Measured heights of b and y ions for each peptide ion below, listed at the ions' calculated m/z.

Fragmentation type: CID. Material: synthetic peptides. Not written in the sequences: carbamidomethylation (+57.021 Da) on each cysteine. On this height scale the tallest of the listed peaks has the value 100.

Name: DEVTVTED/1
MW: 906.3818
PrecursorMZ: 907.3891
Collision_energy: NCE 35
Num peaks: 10
344.145 13 b3
364.135 5 y3
445.193 13 b4
463.203 6 y4
544.261 55 b5
564.251 29 y5
645.309 44 b6
663.320 10 y6
774.352 100 b7
792.362 6 y7

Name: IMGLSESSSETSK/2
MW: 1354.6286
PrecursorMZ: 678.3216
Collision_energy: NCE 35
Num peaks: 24
234.145 2 y2
245.132 11 b2
302.153 23 b3
335.193 5 y3
415.237 12 b4
464.235 4 y4
502.269 4 b5
551.267 10 y5
556.259 5 y11²⁺
621.780 23 y12²⁺
631.312 8 b6
638.299 17 y6
718.344 3 b7
725.331 32 y7
805.376 2 b8
854.374 27 y8
892.408 2 b9
941.406 100 y9
1021.451 3 b10
1054.490 7 y10
1111.511 85 y11
1122.498 4 b11
1209.530 2 b12
1242.552 4 y12

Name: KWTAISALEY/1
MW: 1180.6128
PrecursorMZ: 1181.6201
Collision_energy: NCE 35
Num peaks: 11
416.229 1 b3
487.266 2 b4
582.277 6 y5
600.350 24 b5
687.382 10 b6
695.361 3 y6
758.420 28 b7
766.398 1 y7
871.504 70 b8
1000.546 100 b9
1053.525 3 y9

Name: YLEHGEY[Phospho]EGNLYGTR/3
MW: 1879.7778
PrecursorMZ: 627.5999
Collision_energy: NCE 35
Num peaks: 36
272.132 2 b4²⁺
276.167 4 y2
277.155 4 b2
305.171 3 y5²⁺
333.188 41 y3
362.193 3 y6²⁺
365.164 3 b6²⁺
390.704 3 y7²⁺
455.225 3 y8²⁺
486.679 5 b7²⁺
496.251 100 y4
543.256 4 b4
551.200 20 b8²⁺
576.740 6 y9²⁺
579.711 20 b9²⁺
600.278 13 b5
609.336 89 y5
636.732 22 b10²⁺
641.261 2 y10²⁺
669.772 1 y11²⁺
693.274 86 b11²⁺
723.378 8 y6
729.320 5 b6
738.301 2 y12²⁺
774.806 22 b12²⁺
780.400 10 y7
802.823 5 y13²⁺
803.317 5 b13²⁺
853.840 5 b14²⁺
859.365 3 y14²⁺
909.442 2 y8
972.350 4 b7
1101.392 3 b8
1158.414 5 b9
1272.457 8 b10
1385.541 1 b11

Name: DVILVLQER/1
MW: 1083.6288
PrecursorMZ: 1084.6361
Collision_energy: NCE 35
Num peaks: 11
328.187 8 b3
432.220 2 y3
441.271 15 b4
540.339 11 b5
545.304 4 y4
644.373 3 y5
653.423 4 b6
757.457 3 y6
870.541 4 y7
910.524 3 b8
969.609 100 y8